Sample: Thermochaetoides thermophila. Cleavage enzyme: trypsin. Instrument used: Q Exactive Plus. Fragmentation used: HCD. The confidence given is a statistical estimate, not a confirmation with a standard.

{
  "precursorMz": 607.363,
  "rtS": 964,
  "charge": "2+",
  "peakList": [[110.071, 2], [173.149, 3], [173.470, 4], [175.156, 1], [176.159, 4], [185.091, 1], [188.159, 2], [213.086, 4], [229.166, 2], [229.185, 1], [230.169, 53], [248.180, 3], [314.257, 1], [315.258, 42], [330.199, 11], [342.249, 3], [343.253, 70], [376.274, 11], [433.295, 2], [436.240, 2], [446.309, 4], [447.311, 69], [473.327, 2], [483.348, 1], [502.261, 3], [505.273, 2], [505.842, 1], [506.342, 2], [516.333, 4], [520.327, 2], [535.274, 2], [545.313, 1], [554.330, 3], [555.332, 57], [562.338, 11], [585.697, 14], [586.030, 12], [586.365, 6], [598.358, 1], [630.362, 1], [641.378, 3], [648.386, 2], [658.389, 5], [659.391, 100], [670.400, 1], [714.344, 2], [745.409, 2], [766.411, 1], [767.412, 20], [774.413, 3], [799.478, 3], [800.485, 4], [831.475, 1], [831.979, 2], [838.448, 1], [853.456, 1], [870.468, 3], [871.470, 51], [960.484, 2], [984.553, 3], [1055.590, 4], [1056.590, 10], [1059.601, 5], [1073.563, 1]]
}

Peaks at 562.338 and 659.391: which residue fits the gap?
Delta = 97.053; match: proline (P) (residue mass 97.053).

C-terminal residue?
Lysine, written K.

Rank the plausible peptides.
- [+229.1629]-IPDPN[+0.9840]AK[+229.1629]	near certain, 99%

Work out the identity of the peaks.
376.274 = y(1), 447.311 = y(2), 562.338 = y(3), 659.391 = y(4), 330.199 = y(4)++, 774.413 = y(5), 871.470 = y(6), 436.240 = y(6)++, 343.253 = b(1), 555.332 = b(3), 767.412 = b(5), 838.448 = b(6), 545.313 = y(3)-NH3, 641.378 = y(4)-H2O, 853.456 = y(6)-H2O, 315.258 = a(1), 598.358 = precursor-H2O++, 185.091 = internal PD-CO, 213.086 = internal PD, 230.169 = whole tag

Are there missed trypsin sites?
None present.